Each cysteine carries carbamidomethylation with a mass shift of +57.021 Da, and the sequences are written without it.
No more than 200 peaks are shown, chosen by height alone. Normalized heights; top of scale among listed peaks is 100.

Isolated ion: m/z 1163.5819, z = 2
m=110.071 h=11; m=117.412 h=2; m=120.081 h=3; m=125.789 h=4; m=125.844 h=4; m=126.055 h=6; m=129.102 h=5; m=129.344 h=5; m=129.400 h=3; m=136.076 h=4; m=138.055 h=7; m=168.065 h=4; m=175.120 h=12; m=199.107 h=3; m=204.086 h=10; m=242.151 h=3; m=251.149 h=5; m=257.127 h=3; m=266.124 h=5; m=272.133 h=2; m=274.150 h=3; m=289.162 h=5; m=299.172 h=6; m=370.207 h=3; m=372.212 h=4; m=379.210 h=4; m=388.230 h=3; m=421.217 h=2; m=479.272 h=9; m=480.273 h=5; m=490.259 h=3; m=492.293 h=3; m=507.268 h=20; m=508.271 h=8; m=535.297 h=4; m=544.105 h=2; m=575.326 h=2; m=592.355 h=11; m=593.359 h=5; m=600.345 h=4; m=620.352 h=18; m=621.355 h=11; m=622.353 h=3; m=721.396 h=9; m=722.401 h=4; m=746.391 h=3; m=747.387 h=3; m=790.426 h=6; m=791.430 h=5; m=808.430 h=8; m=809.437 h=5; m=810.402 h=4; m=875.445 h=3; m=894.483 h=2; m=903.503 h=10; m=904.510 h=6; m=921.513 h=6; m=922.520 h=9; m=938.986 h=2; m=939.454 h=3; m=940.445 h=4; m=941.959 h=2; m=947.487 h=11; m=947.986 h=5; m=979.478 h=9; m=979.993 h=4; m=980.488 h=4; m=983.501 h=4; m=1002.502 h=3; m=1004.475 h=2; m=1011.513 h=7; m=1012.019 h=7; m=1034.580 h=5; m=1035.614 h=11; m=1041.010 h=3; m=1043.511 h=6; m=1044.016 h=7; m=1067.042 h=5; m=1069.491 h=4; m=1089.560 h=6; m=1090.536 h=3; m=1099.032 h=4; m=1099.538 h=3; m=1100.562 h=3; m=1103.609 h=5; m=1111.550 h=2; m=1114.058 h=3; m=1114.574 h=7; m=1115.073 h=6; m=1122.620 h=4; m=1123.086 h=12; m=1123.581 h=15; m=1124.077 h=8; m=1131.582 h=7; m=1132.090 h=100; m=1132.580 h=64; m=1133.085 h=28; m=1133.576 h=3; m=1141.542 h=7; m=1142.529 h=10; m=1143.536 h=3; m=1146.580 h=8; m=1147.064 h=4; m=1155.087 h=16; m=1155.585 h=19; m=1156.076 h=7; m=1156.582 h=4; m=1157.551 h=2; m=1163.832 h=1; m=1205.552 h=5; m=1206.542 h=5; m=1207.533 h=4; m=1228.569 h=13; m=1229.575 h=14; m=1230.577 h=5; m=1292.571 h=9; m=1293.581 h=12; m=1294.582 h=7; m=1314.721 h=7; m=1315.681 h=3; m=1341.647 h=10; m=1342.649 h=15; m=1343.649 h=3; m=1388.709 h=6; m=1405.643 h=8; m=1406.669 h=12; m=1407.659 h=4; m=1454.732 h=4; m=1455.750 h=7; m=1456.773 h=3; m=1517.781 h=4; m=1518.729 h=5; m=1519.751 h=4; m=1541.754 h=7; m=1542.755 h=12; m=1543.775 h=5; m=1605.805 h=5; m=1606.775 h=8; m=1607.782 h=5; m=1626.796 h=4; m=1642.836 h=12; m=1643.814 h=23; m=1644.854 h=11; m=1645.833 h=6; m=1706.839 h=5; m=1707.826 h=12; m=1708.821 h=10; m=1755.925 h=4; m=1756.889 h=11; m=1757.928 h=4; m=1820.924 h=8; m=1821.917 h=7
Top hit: LQGAHLTSILSHEEQM[Oxidation]FVNR (confidence 99%)
Share of listed intensity explained: 37% | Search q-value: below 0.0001 | Species: Homo sapiens | Residues whose order the peaks leave open: L1-Q2, H12-E13
Marked peaks:
immonium H: 110.071
immonium F: 120.081
y1: 175.120
b2: 242.151
internal GAH: 266.124
y2-NH3: 272.133
y2: 289.162
b3: 299.172
b4: 370.207
internal GAHL: 379.210
y3: 388.230
a5: 479.272
a5 iso1: 480.273
b5: 507.268
b5 iso1: 508.271
y4: 535.297
a6: 592.355
a6 iso1: 593.359
b6: 620.352
b6 iso1: 621.355
b6 iso2: 622.353
b7: 721.396
b7 iso1: 722.401
y6-CH4SO: 746.391
b8-H2O: 790.426
b8-H2O iso1: 791.430
b8: 808.430
b8 iso1: 809.437
y6: 810.402
b9-H2O: 903.503
b9-H2O iso1: 904.510
b9: 921.513
y7: 939.454
y8-CH4SO: 1004.475
b10: 1034.580
b11-H2O: 1103.609
prec-CH4SO++: 1131.582
y9-CH4SO: 1141.542
prec-NH3++: 1155.087
prec-NH3++ iso1: 1155.585
prec-NH3++ iso2: 1156.076
prec-NH3++ iso3: 1156.582
y9: 1205.552
y10-CH4SO: 1228.569
y10-CH4SO iso1: 1229.575
y10-CH4SO iso2: 1230.577
y10: 1292.571
y10 iso1: 1293.581
y10 iso2: 1294.582
y11-CH4SO: 1341.647
y11-CH4SO iso1: 1342.649
y11-CH4SO iso2: 1343.649
y11: 1405.643
y12-CH4SO: 1454.732
y12: 1518.729
b15-H2O: 1626.796
b15: 1644.854
y14: 1706.839

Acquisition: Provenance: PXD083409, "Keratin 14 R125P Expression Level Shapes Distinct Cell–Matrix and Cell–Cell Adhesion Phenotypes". The sample was obtained from Homo sapiens. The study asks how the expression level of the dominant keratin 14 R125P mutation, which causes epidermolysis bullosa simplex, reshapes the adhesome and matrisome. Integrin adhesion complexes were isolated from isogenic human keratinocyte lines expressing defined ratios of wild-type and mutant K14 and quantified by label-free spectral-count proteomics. Sample conditions: material: integrin adhesion complexes from keratinocytes; time: 72 h culture; extract: DTBP-crosslinked integrin adhesion complex isolation, in-gel trypsin digestion. Peptides were generated by digestion with trypsin. Which instrument? Q Exactive HF.